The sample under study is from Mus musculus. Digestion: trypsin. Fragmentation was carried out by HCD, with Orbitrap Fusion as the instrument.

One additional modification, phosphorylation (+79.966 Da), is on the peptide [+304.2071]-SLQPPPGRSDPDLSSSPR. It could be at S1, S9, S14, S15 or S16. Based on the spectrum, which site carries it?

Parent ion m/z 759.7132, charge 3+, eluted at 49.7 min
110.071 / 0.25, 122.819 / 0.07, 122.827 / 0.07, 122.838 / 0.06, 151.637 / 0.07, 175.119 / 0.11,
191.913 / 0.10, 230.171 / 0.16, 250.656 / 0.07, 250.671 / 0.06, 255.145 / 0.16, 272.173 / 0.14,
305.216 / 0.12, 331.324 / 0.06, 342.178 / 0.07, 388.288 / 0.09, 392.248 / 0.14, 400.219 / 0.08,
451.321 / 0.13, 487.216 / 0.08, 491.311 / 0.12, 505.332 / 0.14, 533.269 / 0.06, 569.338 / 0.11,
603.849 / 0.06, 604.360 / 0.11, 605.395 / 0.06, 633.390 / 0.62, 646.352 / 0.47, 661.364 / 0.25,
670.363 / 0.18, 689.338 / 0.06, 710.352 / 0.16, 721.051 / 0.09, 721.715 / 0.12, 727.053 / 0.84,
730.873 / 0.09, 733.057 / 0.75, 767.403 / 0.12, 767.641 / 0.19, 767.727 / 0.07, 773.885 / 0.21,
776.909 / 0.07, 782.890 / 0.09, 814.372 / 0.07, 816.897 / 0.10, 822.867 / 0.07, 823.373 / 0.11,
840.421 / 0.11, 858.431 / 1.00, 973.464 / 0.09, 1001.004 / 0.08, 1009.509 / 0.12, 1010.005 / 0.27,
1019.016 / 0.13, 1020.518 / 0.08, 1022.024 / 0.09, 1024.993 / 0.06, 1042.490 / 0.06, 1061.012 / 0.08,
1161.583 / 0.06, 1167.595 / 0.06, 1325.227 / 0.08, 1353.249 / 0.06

So it is S9: [+304.2071]-SLQPPPGRS[+79.9663]DPDLSSSPR. S9 accounts for y6 at 646.352, b10(2+) at 710.352 and y8 at 858.431, which S14 cannot do. The ion evidence from y6 at 646.352, b10(2+) at 710.352 and y8 at 858.431 matches a modified S9 and not a modification on S15. Placement on S9 fits y6 at 646.352, b10(2+) at 710.352 and y8 at 858.431; placement on S16 does not.

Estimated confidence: 0.99
Assignments: 175.12 is y1 | 255.15 is y2-NH3 | 272.17 is y2 | 305.22 is cleaved tag | 342.18 is y3-NH3 | 392.25 is b1 | 505.33 is b2 | 533.27 is y5 | 569.34 is b8(2+) | 603.85 is b9-H3PO4(2+) | 605.40 is a3 | 633.39 is b3 | 646.35 is y6 | 661.36 is b10-H3PO4(2+) | 710.35 is b10(2+) | 727.05 is parent-H3PO4(3+) | 767.40 is b12-H3PO4(2+) | 773.89 is y15-H3PO4(2+) | 822.87 is y15(2+) | 823.37 is y15(2+) 13C | 840.42 is y8-H2O | 858.43 is y8 | 973.46 is y9 | 1042.49 is y10-H3PO4